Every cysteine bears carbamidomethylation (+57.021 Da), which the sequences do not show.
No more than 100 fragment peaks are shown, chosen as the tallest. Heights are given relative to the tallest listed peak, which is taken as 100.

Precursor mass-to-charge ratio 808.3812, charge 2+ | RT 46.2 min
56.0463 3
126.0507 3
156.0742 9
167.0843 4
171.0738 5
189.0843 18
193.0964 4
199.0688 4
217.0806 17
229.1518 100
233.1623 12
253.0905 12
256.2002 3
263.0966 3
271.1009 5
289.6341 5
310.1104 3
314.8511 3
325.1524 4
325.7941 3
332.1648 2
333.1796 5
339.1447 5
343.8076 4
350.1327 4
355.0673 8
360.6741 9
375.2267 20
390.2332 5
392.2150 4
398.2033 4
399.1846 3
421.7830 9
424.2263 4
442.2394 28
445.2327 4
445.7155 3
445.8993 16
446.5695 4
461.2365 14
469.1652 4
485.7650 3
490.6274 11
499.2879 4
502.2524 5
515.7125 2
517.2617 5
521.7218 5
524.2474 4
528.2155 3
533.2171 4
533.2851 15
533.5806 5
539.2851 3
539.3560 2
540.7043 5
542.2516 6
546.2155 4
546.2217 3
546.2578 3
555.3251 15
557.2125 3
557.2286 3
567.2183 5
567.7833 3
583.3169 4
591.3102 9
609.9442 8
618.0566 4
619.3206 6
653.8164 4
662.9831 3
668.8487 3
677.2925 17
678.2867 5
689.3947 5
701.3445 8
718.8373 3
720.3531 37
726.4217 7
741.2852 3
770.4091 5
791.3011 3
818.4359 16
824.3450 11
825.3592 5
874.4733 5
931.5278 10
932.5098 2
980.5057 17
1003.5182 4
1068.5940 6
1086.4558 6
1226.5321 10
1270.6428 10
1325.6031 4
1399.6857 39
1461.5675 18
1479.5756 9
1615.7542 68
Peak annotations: y6 at 689.3947, y7 +E at 818.4359, y8 +I at 931.5278, y9 +H at 1068.5940, y11 +SD at 1270.6428, y12 +E at 1399.6857, b2 +SE at 217.0806, b2-H2O at 199.0688, a2 at 189.0843, p at 1615.7542
Top hit: SEESDHIENSISIR
Match probability: 90%
Modified residues: none
Molecular formula: C65H106N20O28
Theoretical neutral mass: 1614.7485 Da
Precursor mass error: -0.4 ppm
Explained intensity: 22%
Cleavages seen: 6 of 13
Protein: Predicted RNA-binding protein with KH domains (CPM_1510, A0A1N5VU31)
Species: Cuniculiplasma divulgatum
Order not shown by the fragments: S1-E2, S4-D5, N9-R14

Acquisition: The sample was prepared from Cuniculiplasma divulgatum. Experimental condition: strain: S5 (JCM 30642T); material: cells; medium: modified DSMZ medium 88. Protein cleavage by trypsin.